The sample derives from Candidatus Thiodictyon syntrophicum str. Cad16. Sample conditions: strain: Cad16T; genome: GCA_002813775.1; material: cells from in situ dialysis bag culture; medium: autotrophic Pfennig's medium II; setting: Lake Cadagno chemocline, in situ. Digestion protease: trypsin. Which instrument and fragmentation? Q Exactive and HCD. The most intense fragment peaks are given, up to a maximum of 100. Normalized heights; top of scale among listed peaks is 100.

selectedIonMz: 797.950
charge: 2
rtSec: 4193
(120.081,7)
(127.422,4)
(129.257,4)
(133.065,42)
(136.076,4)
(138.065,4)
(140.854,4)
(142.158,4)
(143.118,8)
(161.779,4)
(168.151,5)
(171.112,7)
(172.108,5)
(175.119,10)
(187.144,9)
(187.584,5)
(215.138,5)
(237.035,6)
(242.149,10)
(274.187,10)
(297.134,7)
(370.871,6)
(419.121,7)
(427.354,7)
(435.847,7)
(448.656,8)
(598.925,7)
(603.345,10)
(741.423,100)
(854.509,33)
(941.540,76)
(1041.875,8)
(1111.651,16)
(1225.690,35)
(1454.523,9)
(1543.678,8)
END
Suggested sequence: GLAQNGLSLPAAVEVR [99%]
PTMs: none
Molecular formula: C69H119N21O22
Theoretical neutral mass: 1593.8839 Da
Share of listed intensity explained: 61%
Backbone bonds with an ion: 9 of 15
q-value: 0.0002
From protein: Alpha/beta hydrolase (THSYN_01700, A0A2K8U2I9)
Protein's organism: Candidatus Thiodictyon
Assigned peaks:
- y1, 175.119
- y2, 274.187
- y7, 741.423
- y8, 854.509
- y9, 941.540
- y11, 1111.651
- y12, 1225.690
- b2, 171.112
- b3, 242.149
- a2, 143.118